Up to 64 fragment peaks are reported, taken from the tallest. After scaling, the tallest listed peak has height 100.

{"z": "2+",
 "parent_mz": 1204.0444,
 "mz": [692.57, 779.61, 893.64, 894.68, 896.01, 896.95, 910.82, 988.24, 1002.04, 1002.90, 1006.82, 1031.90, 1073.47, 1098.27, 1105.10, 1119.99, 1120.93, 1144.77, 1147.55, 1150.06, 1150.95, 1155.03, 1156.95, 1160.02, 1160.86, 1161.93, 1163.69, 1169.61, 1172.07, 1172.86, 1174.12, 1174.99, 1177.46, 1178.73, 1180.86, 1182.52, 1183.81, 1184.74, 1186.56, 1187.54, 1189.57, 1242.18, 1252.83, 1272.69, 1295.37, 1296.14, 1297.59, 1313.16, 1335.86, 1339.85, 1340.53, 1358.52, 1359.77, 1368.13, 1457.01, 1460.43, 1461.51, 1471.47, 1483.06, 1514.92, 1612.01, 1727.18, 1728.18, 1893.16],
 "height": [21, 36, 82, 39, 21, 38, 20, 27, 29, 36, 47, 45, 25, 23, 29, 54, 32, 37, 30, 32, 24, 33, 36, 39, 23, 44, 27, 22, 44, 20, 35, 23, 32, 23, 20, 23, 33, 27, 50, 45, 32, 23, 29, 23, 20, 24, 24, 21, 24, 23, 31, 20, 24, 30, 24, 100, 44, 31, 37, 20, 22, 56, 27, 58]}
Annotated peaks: 692.57 is y6 | 779.61 is y7 | 893.64 is y8 | 894.68 is y8 M+1 | 1006.82 is y9 | 1119.99 is y10 | 1120.93 is y10 M+1 | 1368.13 is y12 | 1483.06 is y13 | 1514.92 is b13 | 1612.01 is y14 | 1727.18 is y15 | 1728.18 is y15 M+1
First choice: EYSSTIDEDTM[+15.9949]LLNSSELSTR
Posterior probability: 0.90
Mods: oxidation on M11
Elemental formula: C98H159N25O43S
Monoisotopic mass: 2406.0744 Da
Error: -0.1 ppm
Share of listed intensity explained: 24%
Cleavages seen: 9 of 20
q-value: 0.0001
Precursor neutral mass: 2406.074 Da
Stretches of unproven order: E1-I6, T10-M11, S16-R21

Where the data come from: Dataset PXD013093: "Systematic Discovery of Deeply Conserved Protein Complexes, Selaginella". The sample was taken from Selaginella moellendorffii. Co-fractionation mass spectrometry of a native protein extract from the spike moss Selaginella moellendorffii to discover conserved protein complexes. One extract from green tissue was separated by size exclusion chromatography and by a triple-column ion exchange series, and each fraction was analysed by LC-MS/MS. Sample conditions: run type: fraction series; material: green tissue; extract: native protein extract, size exclusion chromatography; fraction: SEC fraction 26. Proteins were subjected to digestion with trypsin. Measured on Orbitrap Fusion Lumos. Fragment m/z values are accurate only to about 0.5.